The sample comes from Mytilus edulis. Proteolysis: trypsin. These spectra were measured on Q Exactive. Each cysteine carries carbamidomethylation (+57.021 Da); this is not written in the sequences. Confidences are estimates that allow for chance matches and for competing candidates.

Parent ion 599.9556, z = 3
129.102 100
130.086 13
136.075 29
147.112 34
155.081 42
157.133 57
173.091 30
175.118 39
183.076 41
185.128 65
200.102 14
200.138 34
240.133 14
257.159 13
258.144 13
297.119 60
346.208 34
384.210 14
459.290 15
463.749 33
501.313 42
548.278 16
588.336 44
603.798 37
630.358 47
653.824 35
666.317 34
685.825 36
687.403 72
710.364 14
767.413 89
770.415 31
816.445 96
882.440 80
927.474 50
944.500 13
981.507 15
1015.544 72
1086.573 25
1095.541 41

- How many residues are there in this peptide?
  It has 15 residues.

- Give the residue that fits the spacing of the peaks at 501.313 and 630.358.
  Gap 129.045: glutamate (E), residue mass 129.043.

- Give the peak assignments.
  175.118: y1 +R, 501.313: y4 +NIV, 630.358: y5 +E, 767.413: y6 +H, 384.210: y6++, 882.440: y7 +D, 981.507: y8 +V, 1095.541: y9 +N, 548.278: y9++, 685.825: y11++ +M[Oxidation]Q, 257.159: y2-NH3, 603.798: y10-NH3++, 653.824: y11-CH4SO++, 183.076: b2-H2O, 297.119: b3-H2O, 173.091: a2

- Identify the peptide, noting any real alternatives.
  EANIM[Oxidation]QNVDHENIVR, probability 0.99

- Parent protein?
  non-specific protein-tyrosine kinase (MEDL_1664, A0A8S3PQR1), residues 105 to 119.

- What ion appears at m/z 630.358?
  The ion at m/z 630.358 is y5, corresponding to the last 5 residues (ENIVR), charge 1+.